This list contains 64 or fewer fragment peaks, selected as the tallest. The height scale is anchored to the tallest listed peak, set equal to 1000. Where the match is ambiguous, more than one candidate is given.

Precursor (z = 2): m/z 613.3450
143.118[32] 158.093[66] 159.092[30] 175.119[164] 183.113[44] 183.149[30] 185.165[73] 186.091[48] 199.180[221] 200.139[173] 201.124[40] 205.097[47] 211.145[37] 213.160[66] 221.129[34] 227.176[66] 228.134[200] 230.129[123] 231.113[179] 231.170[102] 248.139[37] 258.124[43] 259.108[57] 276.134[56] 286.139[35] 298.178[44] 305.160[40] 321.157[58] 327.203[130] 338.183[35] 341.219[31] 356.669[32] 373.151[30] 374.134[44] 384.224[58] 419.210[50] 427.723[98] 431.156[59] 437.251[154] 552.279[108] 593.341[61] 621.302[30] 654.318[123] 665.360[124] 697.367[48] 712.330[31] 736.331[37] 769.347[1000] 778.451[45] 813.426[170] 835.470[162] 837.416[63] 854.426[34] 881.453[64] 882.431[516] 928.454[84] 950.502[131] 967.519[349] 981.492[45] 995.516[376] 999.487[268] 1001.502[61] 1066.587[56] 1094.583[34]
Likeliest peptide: GPVREDDILVL, probability 98%
Modified residues: none | Chemical formula: C54H92N14O18 | Mass error: +3.3 ppm | Share of listed intensity explained: 39% | Species: Madurella mycetomatis | Precursor neutral mass: 1224.675 Da | Peptide ends: one end was not made by the enzyme | Residues whose order the peaks leave open: G1-D6
Annotation: 231.17 is y2, 654.32 is b6, 769.35 is b7, 882.43 is b8, 995.52 is b9, 1094.58 is b10, 213.16 is y2-18, 967.52 is a9, 1066.59 is a10, 712.33 is int PVREDD

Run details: Organism: Madurella mycetomatis. Conditions of this sample: strain: MM55; material: mycelia; treatment: iron limitation; time: 7 days; medium: iron-deplete yeast nitrogen base with glucose and glutamine, pH 6.5; extract: SDS lysate, FASP tryptic digest. The protease used was trypsin. Note that the data were acquired on Q Exactive with HCD fragmentation.